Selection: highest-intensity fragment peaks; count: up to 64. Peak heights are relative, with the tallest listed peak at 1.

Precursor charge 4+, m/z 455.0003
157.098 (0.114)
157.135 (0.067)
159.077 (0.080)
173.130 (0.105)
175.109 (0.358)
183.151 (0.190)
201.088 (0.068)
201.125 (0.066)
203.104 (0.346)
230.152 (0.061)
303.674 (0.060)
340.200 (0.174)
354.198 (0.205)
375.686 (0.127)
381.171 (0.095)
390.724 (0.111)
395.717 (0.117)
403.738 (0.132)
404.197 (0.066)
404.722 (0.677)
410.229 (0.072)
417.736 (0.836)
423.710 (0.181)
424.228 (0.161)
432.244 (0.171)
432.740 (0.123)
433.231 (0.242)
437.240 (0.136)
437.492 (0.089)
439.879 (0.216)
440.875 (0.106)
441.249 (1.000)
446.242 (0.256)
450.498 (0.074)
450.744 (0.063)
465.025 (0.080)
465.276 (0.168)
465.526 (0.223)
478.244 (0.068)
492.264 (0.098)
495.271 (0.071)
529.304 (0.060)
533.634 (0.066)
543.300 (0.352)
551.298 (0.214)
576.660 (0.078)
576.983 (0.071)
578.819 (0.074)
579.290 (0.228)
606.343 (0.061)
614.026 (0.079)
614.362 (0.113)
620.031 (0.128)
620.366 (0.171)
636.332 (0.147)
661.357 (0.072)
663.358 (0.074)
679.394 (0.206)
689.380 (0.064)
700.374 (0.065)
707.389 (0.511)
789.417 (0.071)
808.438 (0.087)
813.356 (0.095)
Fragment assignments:
y6+: 661.357
y8+ +GA: 789.417
y10++ +PP: 492.264
b7++: 417.736
b10++ +PPG: 543.300
b11++ +A: 578.819
b12++ +D: 636.332
b13++ +K: 700.374
b15+++ +KA: 533.634
y2-H2O+: 201.088
y5-NH3+: 529.304
b3-NH3+: 404.197
p-H2O++++: 450.498
p-NH3++++: 450.744
Peptide matches: {"TYRRSAVPPGADKKAEA": "90%"}
Mods: none | Molecular formula: C78H129N25O25 | Mass error: +7.1 ppm | Share of listed intensity explained: 20% | Stretches of unproven order: T1-V7, K14-A15, E16-A17

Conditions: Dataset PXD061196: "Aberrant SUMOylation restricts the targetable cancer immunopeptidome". Species sampled: Homo sapiens. The sample: strain: Karpas-1106P; material: cells (cell line); health: primary mediastinal large B-cell lymphoma; extract: HLA class-I bound peptides (W6/32 immunopurification). Take into account that no protease digestion was applied to these peptides. The fragmentation method was HCD, and the measurements were made on Q Exactive.